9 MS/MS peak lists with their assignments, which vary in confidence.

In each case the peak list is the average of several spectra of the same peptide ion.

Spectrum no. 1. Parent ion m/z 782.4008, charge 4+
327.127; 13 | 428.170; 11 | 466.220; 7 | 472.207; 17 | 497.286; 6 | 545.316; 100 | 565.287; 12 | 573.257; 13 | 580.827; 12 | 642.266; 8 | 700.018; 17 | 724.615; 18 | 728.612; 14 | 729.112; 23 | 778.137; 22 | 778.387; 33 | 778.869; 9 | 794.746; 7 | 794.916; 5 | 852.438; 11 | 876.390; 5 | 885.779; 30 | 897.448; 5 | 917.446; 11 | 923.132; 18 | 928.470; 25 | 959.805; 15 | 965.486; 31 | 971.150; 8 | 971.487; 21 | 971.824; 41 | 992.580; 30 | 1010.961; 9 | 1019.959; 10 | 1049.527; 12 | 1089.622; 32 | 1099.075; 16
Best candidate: SQQQTSSALVVADHSPAN(+0.98)GSAPPANHLTLVK, 0.60
Assigned peaks:
327.127; 13 b3-NH3 | 428.170; 11 int. PAN(+0.98)GS | 466.220; 7 ? | 472.207; 17 b4 | 497.286; 6 ? | 545.316; 100 y10++ | 565.287; 12 ? | 573.257; 13 b5 | 580.827; 12 y11++ | 642.266; 8 b6-H2O | 700.018; 17 ? | 724.615; 18 ? | 728.612; 14 y29++++ | 729.112; 23 ? | 778.137; 22 parent-NH3++++ | 778.387; 33 parent-NH3++++ M+1 | 778.869; 9 ? | 794.746; 7 ? | 794.916; 5 ? | 852.438; 11 ? | 876.390; 5 ? | 885.779; 30 y27+++ | 897.448; 5 y18-H2O++ | 917.446; 11 ? | 923.132; 18 ? | 928.470; 25 y28+++ | 959.805; 15 ? | 965.486; 31 ? | 971.150; 8 y29+++ | 971.487; 21 y29+++ M+1 | 971.824; 41 y29+++ M+2 | 992.580; 30 y9 | 1010.961; 9 ? | 1019.959; 10 ? | 1049.527; 12 ? | 1089.622; 32 y10 | 1099.075; 16 ?

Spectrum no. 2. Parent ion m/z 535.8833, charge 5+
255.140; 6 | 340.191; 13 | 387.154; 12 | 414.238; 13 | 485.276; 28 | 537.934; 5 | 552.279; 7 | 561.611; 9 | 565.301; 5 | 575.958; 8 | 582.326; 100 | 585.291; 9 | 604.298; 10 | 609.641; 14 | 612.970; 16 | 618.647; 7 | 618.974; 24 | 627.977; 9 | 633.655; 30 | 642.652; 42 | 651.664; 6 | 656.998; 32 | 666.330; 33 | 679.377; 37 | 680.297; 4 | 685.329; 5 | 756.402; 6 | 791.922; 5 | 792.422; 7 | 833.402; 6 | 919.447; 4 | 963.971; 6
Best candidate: RDDGPRPGQGPPRPGAAATAAPPAAAPR, 0.90
Assigned peaks:
255.140; 6 y2-NH3 | 340.191; 13 y7++ | 387.154; 12 b3 | 414.238; 13 y4 | 485.276; 28 y5 | 537.934; 5 b16+++ | 552.279; 7 ? | 561.611; 9 b17+++ | 565.301; 5 y6-NH3 | 575.958; 8 ? | 582.326; 100 y6 | 585.291; 9 b18+++ | 604.298; 10 ? | 609.641; 14 ? | 612.970; 16 ? | 618.647; 7 ? | 618.974; 24 b19+++ | 627.977; 9 ? | 633.655; 30 ? | 642.652; 42 b20+++ | 651.664; 6 ? | 656.998; 32 ? | 666.330; 33 b21+++ | 679.377; 37 y7 | 680.297; 4 b6-NH3 | 685.329; 5 b13-NH3++ | 756.402; 6 ? | 791.922; 5 ? | 792.422; 7 ? | 833.402; 6 ? | 919.447; 4 b19-NH3++ | 963.971; 6 ?

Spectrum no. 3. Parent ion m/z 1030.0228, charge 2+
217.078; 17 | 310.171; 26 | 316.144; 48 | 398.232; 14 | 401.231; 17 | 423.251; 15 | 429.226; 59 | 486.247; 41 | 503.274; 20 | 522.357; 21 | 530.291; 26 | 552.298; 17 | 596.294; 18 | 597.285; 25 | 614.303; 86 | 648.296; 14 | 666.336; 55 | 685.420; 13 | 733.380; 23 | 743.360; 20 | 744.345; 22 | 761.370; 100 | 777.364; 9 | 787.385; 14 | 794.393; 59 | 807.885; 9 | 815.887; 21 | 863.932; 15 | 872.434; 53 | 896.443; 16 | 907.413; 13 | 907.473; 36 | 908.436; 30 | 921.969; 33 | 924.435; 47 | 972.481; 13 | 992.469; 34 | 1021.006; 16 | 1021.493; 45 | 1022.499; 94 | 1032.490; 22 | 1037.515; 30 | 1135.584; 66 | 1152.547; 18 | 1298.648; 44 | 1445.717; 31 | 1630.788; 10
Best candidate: SEVLGQFYLDLQNELYK, 0.99
Assigned peaks:
217.078; 17 b2 | 310.171; 26 y2 | 316.144; 48 b3 | 398.232; 14 int. VLGQ | 401.231; 17 a4 | 423.251; 15 y3 | 429.226; 59 b4 | 486.247; 41 b5 | 503.274; 20 ? | 522.357; 21 ? | 530.291; 26 ? | 552.298; 17 y4 | 596.294; 18 b6-H2O | 597.285; 25 b6-NH3 | 614.303; 86 b6 | 648.296; 14 ? | 666.336; 55 y5 | 685.420; 13 ? | 733.380; 23 a7 | 743.360; 20 b7-H2O | 744.345; 22 b7-NH3 | 761.370; 100 b7 | 777.364; 9 y6-NH3 | 787.385; 14 y12++ | 794.393; 59 y6 | 807.885; 9 ? | 815.887; 21 y13++ | 863.932; 15 y14-NH3++ | 872.434; 53 y14++ | 896.443; 16 a8 | 907.413; 13 b8-NH3 | 907.473; 36 y7 | 908.436; 30 ? | 921.969; 33 y15++ | 924.435; 47 b8 | 972.481; 13 ? | 992.469; 34 ? | 1021.006; 16 parent-H2O++ | 1021.493; 45 parent-NH3++ | 1022.499; 94 y8 | 1032.490; 22 ? | 1037.515; 30 b9 | 1135.584; 66 y9 | 1152.547; 18 b10 | 1298.648; 44 y10 | 1445.717; 31 y11 | 1630.788; 10 y13

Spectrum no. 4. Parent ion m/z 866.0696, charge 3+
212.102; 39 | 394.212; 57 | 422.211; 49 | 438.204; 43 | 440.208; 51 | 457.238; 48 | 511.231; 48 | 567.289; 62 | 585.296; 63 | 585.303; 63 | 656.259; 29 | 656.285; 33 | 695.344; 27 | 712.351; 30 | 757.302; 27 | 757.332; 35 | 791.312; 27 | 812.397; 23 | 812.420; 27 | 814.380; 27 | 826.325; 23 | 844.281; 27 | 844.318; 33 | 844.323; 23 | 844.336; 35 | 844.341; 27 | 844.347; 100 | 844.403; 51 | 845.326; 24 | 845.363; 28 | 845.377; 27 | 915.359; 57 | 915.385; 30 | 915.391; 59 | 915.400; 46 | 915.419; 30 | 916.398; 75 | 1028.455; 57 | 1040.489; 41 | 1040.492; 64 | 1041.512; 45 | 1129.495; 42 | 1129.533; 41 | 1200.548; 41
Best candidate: QQTVQPETQPMQATLASTEDQQH, 0.90
Assigned peaks:
212.102; 39 ? | 394.212; 57 ? | 422.211; 49 ? | 438.204; 43 ? | 440.208; 51 b4-NH3 | 457.238; 48 b4 | 511.231; 48 ? | 567.289; 62 b5-H2O | 585.296; 63 b5 | 585.303; 63 ? | 656.259; 29 y5 | 656.285; 33 y12-NH3++ | 695.344; 27 ? | 712.351; 30 ? | 757.302; 27 y6 | 757.332; 35 ? | 791.312; 27 ? | 812.397; 23 ? | 812.420; 27 ? | 814.380; 27 ? | 826.325; 23 y7-H2O | 844.281; 27 ? | 844.318; 33 ? | 844.323; 23 ? | 844.336; 35 ? | 844.341; 27 y7 | 844.347; 100 ? | 844.403; 51 ? | 845.326; 24 ? | 845.363; 28 ? | 845.377; 27 ? | 915.359; 57 ? | 915.385; 30 y8 | 915.391; 59 ? | 915.400; 46 ? | 915.419; 30 ? | 916.398; 75 ? | 1028.455; 57 y9 | 1040.489; 41 ? | 1040.492; 64 b9 | 1041.512; 45 b9 M+1 | 1129.495; 42 y10 | 1129.533; 41 ? | 1200.548; 41 y11

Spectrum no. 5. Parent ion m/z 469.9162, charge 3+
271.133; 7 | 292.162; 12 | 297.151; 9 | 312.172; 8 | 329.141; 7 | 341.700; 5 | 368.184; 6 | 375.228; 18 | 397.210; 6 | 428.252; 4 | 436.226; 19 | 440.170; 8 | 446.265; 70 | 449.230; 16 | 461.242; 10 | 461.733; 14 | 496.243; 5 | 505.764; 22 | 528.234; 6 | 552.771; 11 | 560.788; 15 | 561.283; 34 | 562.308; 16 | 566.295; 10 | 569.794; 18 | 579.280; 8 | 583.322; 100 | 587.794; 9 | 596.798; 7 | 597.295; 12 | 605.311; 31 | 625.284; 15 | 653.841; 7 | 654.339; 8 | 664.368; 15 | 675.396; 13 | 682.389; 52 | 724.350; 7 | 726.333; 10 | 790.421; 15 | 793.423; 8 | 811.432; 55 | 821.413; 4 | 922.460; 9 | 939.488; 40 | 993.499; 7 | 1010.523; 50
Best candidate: TPAQAQEVHASLR, 0.99
Assigned peaks:
271.133; 7 int. AQA | 292.162; 12 y5++ | 297.151; 9 int. PAQ | 312.172; 8 ? | 329.141; 7 int. AQE | 341.700; 5 y6++ | 368.184; 6 int. PAQA | 375.228; 18 y3 | 397.210; 6 y7-H2O++ | 428.252; 4 y4-H2O | 436.226; 19 y12+++ | 440.170; 8 ? | 446.265; 70 y4 | 449.230; 16 ? | 461.242; 10 y8-H2O++ | 461.733; 14 y8-NH3++ | 496.243; 5 int. PAQAQ | 505.764; 22 y9++ | 528.234; 6 ? | 552.771; 11 ? | 560.788; 15 y10-H2O++ | 561.283; 34 y10-NH3++ | 562.308; 16 ? | 566.295; 10 y5-NH3 | 569.794; 18 y10++ | 579.280; 8 b6-H2O | 583.322; 100 y5 | 587.794; 9 ? | 596.798; 7 y11-NH3++ | 597.295; 12 b6 | 605.311; 31 y11++ | 625.284; 15 int. PAQAQE | 653.841; 7 y12++ | 654.339; 8 y12++ M+1 | 664.368; 15 y6-H2O | 675.396; 13 ? | 682.389; 52 y6 | 724.350; 7 ? | 726.333; 10 b7 | 790.421; 15 ? | 793.423; 8 y7-H2O | 811.432; 55 y7 | 821.413; 4 ? | 922.460; 9 y8-NH3 | 939.488; 40 y8 | 993.499; 7 y9-NH3 | 1010.523; 50 y9

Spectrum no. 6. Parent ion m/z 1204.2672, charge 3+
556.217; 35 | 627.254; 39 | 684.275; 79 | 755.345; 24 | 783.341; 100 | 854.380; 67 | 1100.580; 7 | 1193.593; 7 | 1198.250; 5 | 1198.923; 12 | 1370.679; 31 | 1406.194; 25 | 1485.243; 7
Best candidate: QSLEDAGVAPEEVNYINAHATSTLAGDLAEVNAIK, 0.60
Assigned peaks:
556.217; 35 b5-NH3 | 627.254; 39 b6-NH3 | 684.275; 79 b7-NH3 | 755.345; 24 ? | 783.341; 100 b8-NH3 | 854.380; 67 b9-NH3 | 1100.580; 7 y11 | 1193.593; 7 ? | 1198.250; 5 parent-H2O+++ | 1198.923; 12 ? | 1370.679; 31 y26++ | 1406.194; 25 y27++ | 1485.243; 7 ?

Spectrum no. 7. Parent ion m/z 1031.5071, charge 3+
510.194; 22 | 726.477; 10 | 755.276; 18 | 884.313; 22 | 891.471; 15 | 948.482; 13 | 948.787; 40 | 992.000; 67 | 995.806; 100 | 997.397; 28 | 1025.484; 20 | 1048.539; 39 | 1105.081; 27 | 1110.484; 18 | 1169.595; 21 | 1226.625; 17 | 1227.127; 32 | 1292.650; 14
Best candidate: TFTC(+57.02)MNELISDYETGALHPADVKPALAK, 0.90
Assigned peaks:
510.194; 22 b4 | 726.477; 10 y7 | 755.276; 18 b6 | 884.313; 22 b7 | 891.471; 15 ? | 948.482; 13 y18++ | 948.787; 40 y26+++ | 992.000; 67 y19++ | 995.806; 100 ? | 997.397; 28 b8 | 1025.484; 20 parent-H2O+++ | 1048.539; 39 y20++ | 1105.081; 27 y21++ | 1110.484; 18 b9 | 1169.595; 21 y22++ | 1226.625; 17 y23++ | 1227.127; 32 y23++ M+1 | 1292.650; 14 ?

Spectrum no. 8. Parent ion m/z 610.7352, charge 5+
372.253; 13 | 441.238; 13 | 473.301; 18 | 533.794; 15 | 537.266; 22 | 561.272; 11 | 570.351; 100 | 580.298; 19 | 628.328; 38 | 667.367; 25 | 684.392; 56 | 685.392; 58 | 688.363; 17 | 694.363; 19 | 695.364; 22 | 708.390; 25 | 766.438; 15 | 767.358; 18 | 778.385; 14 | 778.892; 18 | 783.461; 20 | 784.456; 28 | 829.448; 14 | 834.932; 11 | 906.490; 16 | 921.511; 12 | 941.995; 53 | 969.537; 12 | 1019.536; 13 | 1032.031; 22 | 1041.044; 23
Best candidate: TLLHDKPTPIADRPTPEPTWVNPTKPK, 0.90
Assigned peaks:
372.253; 13 y3 | 441.238; 13 int. NPTK | 473.301; 18 y4 | 533.794; 15 ? | 537.266; 22 ? | 561.272; 11 ? | 570.351; 100 y5 | 580.298; 19 b5 | 628.328; 38 b17+++ | 667.367; 25 y6-NH3 | 684.392; 56 y6 | 685.392; 58 ? | 688.363; 17 y12-H2O++ | 694.363; 19 b19+++ | 695.364; 22 ? | 708.390; 25 b6 | 766.438; 15 y7-NH3 | 767.358; 18 ? | 778.385; 14 ? | 778.892; 18 ? | 783.461; 20 y7 | 784.456; 28 ? | 829.448; 14 ? | 834.932; 11 ? | 906.490; 16 b8 | 921.511; 12 ? | 941.995; 53 b17++ | 969.537; 12 y8 | 1019.536; 13 ? | 1032.031; 22 b19-H2O++ | 1041.044; 23 b19++

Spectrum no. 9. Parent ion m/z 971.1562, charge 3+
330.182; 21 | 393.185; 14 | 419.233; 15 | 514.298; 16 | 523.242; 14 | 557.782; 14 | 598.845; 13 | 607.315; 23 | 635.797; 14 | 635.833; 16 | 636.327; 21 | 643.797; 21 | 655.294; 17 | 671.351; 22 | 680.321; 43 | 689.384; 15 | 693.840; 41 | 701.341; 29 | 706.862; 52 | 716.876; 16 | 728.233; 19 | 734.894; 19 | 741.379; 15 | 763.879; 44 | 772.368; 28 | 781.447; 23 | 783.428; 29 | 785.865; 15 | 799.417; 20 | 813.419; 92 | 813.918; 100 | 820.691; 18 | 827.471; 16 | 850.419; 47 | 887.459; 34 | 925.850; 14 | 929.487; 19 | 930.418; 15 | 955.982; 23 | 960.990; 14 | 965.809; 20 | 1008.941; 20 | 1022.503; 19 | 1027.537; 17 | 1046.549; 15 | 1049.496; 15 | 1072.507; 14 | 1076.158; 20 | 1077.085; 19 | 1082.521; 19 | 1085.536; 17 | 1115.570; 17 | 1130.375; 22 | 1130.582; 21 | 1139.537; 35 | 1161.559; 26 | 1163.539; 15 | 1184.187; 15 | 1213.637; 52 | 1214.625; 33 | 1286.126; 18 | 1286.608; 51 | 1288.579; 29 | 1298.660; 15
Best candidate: SAGIASDVAASALVGAANVFGTMVASSLMDK, 0.90
Assigned peaks:
330.182; 21 ? | 393.185; 14 y3 | 419.233; 15 ? | 514.298; 16 ? | 523.242; 14 ? | 557.782; 14 ? | 598.845; 13 ? | 607.315; 23 ? | 635.797; 14 ? | 635.833; 16 ? | 636.327; 21 ? | 643.797; 21 y12++ | 655.294; 17 ? | 671.351; 22 ? | 680.321; 43 y6 | 689.384; 15 ? | 693.840; 41 ? | 701.341; 29 b8 | 706.862; 52 ? | 716.876; 16 ? | 728.233; 19 ? | 734.894; 19 ? | 741.379; 15 y14-H2O++ | 763.879; 44 ? | 772.368; 28 b9 | 781.447; 23 ? | 783.428; 29 ? | 785.865; 15 y15++ | 799.417; 20 ? | 813.419; 92 ? | 813.918; 100 ? | 820.691; 18 ? | 827.471; 16 ? | 850.419; 47 y8 | 887.459; 34 ? | 925.850; 14 ? | 929.487; 19 ? | 930.418; 15 b11 | 955.982; 23 y19++ | 960.990; 14 ? | 965.809; 20 ? | 1008.941; 20 ? | 1022.503; 19 ? | 1027.537; 17 ? | 1046.549; 15 ? | 1049.496; 15 ? | 1072.507; 14 ? | 1076.158; 20 ? | 1077.085; 19 ? | 1082.521; 19 y10 | 1085.536; 17 ? | 1115.570; 17 ? | 1130.375; 22 ? | 1130.582; 21 ? | 1139.537; 35 y11 | 1161.559; 26 ? | 1163.539; 15 ? | 1184.187; 15 ? | 1213.637; 52 b14 | 1214.625; 33 b14 M+1 | 1286.126; 18 ? | 1286.608; 51 y12 | 1288.579; 29 ? | 1298.660; 15 ?

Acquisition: Sample from Zea mays. Dissociation method: CID.